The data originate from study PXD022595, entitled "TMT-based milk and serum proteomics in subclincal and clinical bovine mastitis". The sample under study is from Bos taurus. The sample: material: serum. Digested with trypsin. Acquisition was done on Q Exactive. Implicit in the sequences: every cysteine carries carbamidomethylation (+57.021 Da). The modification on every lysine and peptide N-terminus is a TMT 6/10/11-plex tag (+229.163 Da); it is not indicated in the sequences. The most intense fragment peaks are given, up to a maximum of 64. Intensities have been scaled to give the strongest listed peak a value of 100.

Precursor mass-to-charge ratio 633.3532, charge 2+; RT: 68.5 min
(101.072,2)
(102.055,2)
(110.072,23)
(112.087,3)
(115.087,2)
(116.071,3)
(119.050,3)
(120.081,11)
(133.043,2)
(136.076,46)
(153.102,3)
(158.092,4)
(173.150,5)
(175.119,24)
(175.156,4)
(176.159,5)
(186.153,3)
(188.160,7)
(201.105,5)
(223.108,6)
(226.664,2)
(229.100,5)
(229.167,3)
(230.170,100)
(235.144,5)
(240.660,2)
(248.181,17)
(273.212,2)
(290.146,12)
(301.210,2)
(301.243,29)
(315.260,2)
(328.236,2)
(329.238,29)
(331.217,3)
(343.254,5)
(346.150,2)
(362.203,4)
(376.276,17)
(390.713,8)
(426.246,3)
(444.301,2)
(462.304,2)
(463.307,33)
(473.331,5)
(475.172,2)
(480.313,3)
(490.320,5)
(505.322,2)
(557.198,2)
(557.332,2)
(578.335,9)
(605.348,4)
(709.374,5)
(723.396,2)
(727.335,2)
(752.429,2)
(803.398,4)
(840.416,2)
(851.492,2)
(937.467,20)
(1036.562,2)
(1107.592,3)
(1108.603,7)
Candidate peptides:
- VPMMN(deam)SK - high, 99%
Explained intensity: 47%
Cleavages seen: 6 of 6
Observed mass: 1264.692 Da
Peak labels: 230.170: tag ion, 301.243: a(1), 329.238: b(1), 376.276: y(1), 463.307: y(2), 557.332: b(3), 578.335: y(3), 709.374: y(4), 803.398: b(5), 840.416: y(5), 937.467: y(6)